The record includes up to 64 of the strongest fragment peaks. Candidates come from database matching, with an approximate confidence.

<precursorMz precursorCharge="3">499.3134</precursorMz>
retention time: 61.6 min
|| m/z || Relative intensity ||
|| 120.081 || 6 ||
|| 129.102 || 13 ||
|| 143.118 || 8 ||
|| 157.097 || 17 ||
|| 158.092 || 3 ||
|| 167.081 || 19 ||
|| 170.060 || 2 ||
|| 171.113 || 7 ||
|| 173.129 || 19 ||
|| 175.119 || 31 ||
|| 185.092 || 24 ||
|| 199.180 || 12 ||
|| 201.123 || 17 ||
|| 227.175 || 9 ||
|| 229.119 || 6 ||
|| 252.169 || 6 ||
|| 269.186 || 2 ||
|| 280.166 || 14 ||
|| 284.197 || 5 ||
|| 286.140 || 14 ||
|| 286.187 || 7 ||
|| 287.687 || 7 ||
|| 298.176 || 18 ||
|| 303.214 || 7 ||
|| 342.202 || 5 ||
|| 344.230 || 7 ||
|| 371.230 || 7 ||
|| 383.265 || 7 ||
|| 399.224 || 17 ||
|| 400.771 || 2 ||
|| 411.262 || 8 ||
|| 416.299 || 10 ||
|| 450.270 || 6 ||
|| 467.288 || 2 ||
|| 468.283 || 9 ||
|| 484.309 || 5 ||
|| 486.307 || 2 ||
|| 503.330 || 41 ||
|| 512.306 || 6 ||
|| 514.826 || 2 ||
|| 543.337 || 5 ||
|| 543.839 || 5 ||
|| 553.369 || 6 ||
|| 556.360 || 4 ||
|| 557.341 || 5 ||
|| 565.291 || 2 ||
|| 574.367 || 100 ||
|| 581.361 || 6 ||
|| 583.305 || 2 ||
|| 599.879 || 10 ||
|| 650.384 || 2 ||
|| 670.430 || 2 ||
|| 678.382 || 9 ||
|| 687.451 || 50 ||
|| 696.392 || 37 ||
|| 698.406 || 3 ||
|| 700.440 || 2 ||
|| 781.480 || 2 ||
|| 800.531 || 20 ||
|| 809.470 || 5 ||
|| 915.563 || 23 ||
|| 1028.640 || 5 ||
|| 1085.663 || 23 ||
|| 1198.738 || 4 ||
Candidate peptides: {"PSLLGLDLLASLKR": "99%"}
Elemental formula: C68H122N18O19
Mass error: +3.3 ppm
Bonds covered: 12 of 13
From protein: Pre-mRNA-splicing factor ATP-dependent RNA helicase PRP16 (DHX38, Q92620)
Residues: 46-59
Organism: Homo sapiens
Observed mass: 1494.918 Da
Residues whose order the peaks leave open: P1-S2
Fragment annotation: 143.118 -> int LG-CO | 157.097 -> a2 | 158.092 -> y1-NH3 | 167.081 -> b2-H2O | 171.113 -> int LG | 173.129 -> int SL-CO | 175.119 -> y1 | 185.092 -> b2 | 199.180 -> int LL-CO | 201.123 -> int SL | 227.175 -> int LL | 229.119 -> int LD | 252.169 -> y4^2 | 280.166 -> b3-H2O | 284.197 -> int LLG | 286.140 -> int GLD | 286.187 -> y2-NH3 | 287.687 -> y5^2 | 298.176 -> b3 | 303.214 -> y2 | 342.202 -> int LDL | 344.230 -> y6^2 | 371.230 -> int SLLG | 383.265 -> a4 | 399.224 -> int LGLD | 400.771 -> y7^2 | 411.262 -> b4 | 416.299 -> y3 | 450.270 -> b5-H2O | 468.283 -> b5 | 486.307 -> y4-NH3 | 503.330 -> y4 | 514.826 -> y9^2 | 543.337 -> y10^2 | 543.839 -> y10^2+i | 553.369 -> a6 | 556.360 -> y5-H2O | 557.341 -> y5-NH3 | 574.367 -> y5 | 581.361 -> b6 | 599.879 -> y11^2 | 670.430 -> y6-NH3 | 678.382 -> b7-H2O | 687.451 -> y6 | 696.392 -> b7 | 781.480 -> a8 | 800.531 -> y7 | 809.470 -> b8 | 915.563 -> y8 | 1028.640 -> y9 | 1085.663 -> y10 | 1198.738 -> y11

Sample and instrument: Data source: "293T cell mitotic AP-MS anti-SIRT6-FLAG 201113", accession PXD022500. The biological source of the sample is Homo sapiens. Paclitaxel-arrested 293T cells lysed, anti-FLAG immunoprecipitation, SDS-PAGE, in-gel tryptic digestion; nano-LC C18 120 min gradient, Q Exactive HF-X DDA, ion trap CID MS/MS; Sequest HT/Proteome Discoverer and SAINT scoring. Proteolysis: trypsin. The method of fragmentation was HCD.